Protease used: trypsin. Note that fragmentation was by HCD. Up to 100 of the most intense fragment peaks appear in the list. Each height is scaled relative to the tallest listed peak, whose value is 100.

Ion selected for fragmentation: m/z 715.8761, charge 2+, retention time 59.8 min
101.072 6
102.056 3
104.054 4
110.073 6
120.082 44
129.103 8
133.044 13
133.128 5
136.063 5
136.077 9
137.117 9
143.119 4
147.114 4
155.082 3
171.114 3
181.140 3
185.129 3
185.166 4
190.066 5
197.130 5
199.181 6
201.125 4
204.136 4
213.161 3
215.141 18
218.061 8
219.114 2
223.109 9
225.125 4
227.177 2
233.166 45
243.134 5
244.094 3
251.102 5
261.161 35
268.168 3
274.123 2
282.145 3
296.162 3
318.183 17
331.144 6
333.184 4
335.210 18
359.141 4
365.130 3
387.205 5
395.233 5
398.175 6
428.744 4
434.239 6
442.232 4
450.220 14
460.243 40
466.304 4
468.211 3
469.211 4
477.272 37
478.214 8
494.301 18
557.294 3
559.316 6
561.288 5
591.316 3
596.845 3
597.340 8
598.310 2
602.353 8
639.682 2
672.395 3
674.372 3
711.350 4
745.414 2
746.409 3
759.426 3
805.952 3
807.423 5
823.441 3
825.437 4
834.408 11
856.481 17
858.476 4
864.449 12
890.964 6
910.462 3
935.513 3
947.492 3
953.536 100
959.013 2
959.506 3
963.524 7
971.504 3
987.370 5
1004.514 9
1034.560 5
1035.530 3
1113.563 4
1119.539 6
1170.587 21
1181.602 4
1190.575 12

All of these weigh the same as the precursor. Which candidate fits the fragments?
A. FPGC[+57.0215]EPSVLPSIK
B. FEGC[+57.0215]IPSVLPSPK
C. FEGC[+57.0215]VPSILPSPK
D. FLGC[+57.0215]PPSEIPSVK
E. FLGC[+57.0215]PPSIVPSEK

E. In terms of matched b and y ions, the counts are 1 for A, 1 for B, 1 for C, 13 for D and 15 for E.

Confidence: almost certain
Annotated peaks: 102.056 [Imm-E], 120.082 [Imm-F], 129.103 [y1-H2O], 133.044 [Imm-C(cam)], 143.119 [int LG-CO], 147.114 [y1], 171.114 [int LG], 185.166 [int IV-CO], 190.066 [int GC[+57.0215]-CO], 197.130 [int VP], 201.125 [int SI], 213.161 [int IV], 218.061 [int GC[+57.0215]], 233.166 [a2], 261.161 [b2], 282.145 [int PPS], 318.183 [b3], 331.144 [int LGC[+57.0215]], 395.233 [int PPSI], 428.744 [y8^2], 442.232 [y4-H2O], 450.220 [a4], 460.243 [y4], 477.272 [y9^2], 478.214 [b4], 494.301 [int PPSIV], 559.316 [y5], 672.395 [y6], 759.426 [y7], 856.481 [y8], 953.536 [y9], 971.504 [b9], 1113.563 [y10], 1170.587 [y11]